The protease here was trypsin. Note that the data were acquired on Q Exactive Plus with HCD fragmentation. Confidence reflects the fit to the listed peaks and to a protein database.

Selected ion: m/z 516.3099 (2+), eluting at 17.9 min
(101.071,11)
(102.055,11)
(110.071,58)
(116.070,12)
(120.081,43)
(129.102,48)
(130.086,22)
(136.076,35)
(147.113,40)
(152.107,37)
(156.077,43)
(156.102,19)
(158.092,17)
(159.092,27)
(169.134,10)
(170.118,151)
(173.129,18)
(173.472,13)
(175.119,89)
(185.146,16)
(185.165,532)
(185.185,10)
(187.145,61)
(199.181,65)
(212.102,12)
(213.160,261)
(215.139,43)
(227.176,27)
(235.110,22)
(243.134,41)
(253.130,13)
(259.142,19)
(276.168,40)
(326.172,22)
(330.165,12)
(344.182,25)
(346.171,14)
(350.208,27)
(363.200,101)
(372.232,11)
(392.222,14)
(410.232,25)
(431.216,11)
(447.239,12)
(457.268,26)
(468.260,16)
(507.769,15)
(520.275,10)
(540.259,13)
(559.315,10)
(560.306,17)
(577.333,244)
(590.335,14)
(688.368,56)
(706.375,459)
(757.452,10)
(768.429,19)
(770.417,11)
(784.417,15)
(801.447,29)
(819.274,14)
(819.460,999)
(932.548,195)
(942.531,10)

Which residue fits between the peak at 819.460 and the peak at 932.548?
Measured gap 113.088 versus residue mass 113.084: a match to leucine or isoleucine (L/I).

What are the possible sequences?
VLLEK[+86.0368]STR
Reliability: probable, 90%
Other candidates: none

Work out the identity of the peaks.
y1 at 175.119, y2 at 276.168, y3 at 363.200, y4 at 577.333, y5 at 706.375, y6 at 819.460, y6^2+ at 410.232, y7 at 932.548, b2 at 213.160, y1-NH3 at 158.092, y2-NH3 at 259.142, y3-NH3 at 346.171, y4-NH3 at 560.306, y5-H2O at 688.368, y6-H2O at 801.447, a2 at 185.165, internal-LL-CO at 199.181, internal-LE-CO at 215.139, internal-LL at 227.176, internal-LE at 243.134, internal-EK[+86.0368]-H2O at 326.172, internal-EK[+86.0368] at 344.182, internal-EK[+86.0368]S at 431.216, internal-LEK[+86.0368] at 457.268, imm E at 102.055